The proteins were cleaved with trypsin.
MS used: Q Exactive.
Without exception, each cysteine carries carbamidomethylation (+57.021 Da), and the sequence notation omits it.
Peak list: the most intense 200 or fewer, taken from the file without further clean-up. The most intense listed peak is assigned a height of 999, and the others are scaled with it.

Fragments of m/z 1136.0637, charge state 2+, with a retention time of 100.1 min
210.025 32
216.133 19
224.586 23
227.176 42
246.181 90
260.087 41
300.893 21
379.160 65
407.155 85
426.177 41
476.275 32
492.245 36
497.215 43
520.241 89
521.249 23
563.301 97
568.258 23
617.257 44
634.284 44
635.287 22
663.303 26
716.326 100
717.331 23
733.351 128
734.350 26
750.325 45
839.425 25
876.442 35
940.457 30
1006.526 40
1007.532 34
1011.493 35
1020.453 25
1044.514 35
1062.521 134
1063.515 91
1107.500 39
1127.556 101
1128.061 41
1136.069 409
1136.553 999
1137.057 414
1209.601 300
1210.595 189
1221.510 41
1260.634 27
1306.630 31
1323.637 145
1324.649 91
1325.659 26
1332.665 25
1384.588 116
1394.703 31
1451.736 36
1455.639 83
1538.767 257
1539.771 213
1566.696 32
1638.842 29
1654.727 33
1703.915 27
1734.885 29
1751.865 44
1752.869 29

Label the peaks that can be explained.
216.133 (int SK), 246.181 (y2), 260.087 (b3), 379.160 (a4), 407.155 (b4), 476.275 (y4), 492.245 (a5), 520.241 (b5), 521.249 (b5 isotope), 563.301 (y5), 617.257 (b6-NH3), 634.284 (b6), 635.287 (b6 isotope), 716.326 (b7-NH3), 717.331 (b7-NH3 isotope), 733.351 (b7), 734.350 (b7 isotope), 839.425 (y7), 876.442 (y16++), 940.457 (y8), 1006.526 (y18++), 1011.493 (y9), 1044.514 (b10-H2O), 1062.521 (b10), 1063.515 (b10 isotope), 1127.556 (p-NH3++), 1128.061 (p-NH3++ isotope), 1209.601 (y11), 1210.595 (y11 isotope), 1260.634 (b12), 1306.630 (y12-NH3), 1323.637 (y12), 1324.649 (y12 isotope), 1325.659 (y12 2nd isotope), 1451.736 (y13), 1538.767 (y14), 1539.771 (y14 isotope), 1751.865 (y16), 1752.869 (y16 isotope)

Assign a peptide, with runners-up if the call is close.
SGDFLNVSKNPTATFESTEVK (prob. 99%)
Likely co-fragmented peptide: LLLDYAQAYNSGNVSDDQASK (2+, m/z 1136.54): 227.176 (b2), 750.325 (y7), 1020.453 (y10), 1384.588 (y13), 1455.639 (y14), 1654.727 (y16)